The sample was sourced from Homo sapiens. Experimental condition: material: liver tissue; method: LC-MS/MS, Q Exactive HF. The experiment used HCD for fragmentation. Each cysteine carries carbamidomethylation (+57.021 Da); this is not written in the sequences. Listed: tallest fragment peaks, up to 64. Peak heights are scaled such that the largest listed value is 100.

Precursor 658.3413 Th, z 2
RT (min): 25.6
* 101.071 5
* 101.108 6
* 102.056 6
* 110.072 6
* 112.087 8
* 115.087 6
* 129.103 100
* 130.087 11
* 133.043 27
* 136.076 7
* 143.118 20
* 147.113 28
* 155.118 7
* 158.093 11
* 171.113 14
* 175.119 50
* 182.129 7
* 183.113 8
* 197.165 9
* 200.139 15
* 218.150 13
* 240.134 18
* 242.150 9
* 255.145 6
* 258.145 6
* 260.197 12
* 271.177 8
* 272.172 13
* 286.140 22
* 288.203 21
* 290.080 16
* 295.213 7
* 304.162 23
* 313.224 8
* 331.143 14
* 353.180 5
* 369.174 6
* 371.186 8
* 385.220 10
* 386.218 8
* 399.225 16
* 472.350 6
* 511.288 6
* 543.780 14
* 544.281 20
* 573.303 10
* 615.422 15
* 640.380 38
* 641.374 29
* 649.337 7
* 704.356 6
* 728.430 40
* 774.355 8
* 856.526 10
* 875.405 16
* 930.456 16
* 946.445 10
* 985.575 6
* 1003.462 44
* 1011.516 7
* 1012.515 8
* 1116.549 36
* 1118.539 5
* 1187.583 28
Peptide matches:
* KALGATDCLNPR, 99%
Modifications: only the fixed ones | Mass error: -2.6 ppm | Share of listed intensity explained: 34% | Protein: All-trans-retinol dehydrogenase [NAD(+)] ADH4 (ADH4, P08319) | Residues: 239-250 | Protein's organism: Homo sapiens | Order not fixed by the main ion series: D7-L9
Peaks accounted for: a(1) = 101.108 | immonium R-NH3 = 112.087 | immonium C(cam) = 133.043 | y(1)-NH3 = 158.093 | y(1) = 175.119 | b(2)-H2O = 182.129 | b(2)-NH3 = 183.113 | b(2) = 200.139 | ALG internal = 242.150 | y(2)-NH3 = 255.145 | y(2) = 272.172 | b(3)-H2O = 295.213 | b(3) = 313.224 | y(3) = 386.218 | prec-H2O++ = 649.337 | y(6) = 774.355 | y(7) = 875.405 | y(8) = 946.445 | y(9) = 1003.462 | y(10) = 1116.549 | y(11) = 1187.583